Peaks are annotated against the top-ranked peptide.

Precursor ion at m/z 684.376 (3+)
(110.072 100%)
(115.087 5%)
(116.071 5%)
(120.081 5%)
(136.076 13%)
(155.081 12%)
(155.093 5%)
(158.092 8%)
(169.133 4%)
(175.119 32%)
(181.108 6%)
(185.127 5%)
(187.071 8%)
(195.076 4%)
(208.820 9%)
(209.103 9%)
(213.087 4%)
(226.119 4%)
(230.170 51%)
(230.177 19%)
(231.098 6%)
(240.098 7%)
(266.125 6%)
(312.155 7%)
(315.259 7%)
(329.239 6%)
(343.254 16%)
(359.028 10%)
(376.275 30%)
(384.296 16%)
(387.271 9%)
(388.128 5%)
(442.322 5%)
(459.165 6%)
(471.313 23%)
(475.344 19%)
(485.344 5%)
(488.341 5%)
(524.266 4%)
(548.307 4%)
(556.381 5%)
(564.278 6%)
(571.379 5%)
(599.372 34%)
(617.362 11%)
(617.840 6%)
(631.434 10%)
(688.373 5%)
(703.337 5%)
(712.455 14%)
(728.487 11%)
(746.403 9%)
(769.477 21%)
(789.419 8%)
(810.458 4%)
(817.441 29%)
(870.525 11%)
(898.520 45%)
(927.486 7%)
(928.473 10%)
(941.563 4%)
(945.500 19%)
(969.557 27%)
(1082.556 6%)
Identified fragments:
110.072  imm(H)
158.092  y1-NH3
175.119  y1
181.108  internal-AH-CO
187.071  internal-GE
209.103  internal-AH
213.087  internal-ET-H2O
230.170  whole tag
231.098  internal-ET
266.125  internal-HQ
315.259  a1
343.254  b1
387.271  y3
471.313  b2
571.379  a3
599.372  b3
617.362  y5
617.840  b9++
712.455  b4
746.403  y6
769.477  b5
817.441  y7
870.525  a6
898.520  b6
927.486  y8-H2O
928.473  y8-NH3
941.563  a7
945.500  y8
969.557  b7
1082.556  y9
Leading candidate: [TMT6plex]-LQQLGEAHQAETEVLR
Estimated confidence: 99%
Other contenders: -
Elemental formula: C85[13C]4H148N25[15N]O29
Calculated monoisotopic mass: 2050.1010 Da
Matched intensity: 66%
Backbone bonds with an ion: 13 of 15
Species: Homo sapiens
Precursor neutral mass: 2050.106 Da
Stretches of unproven order: T12-E13, V14-L15

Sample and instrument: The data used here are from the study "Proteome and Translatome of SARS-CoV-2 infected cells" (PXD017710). The sample analysed here came from Homo sapiens. Sample conditions: run type: fraction series; material: cells; fraction: 2. Protease: trypsin. Precursors were fragmented using HCD; instrument: Q Exactive HF.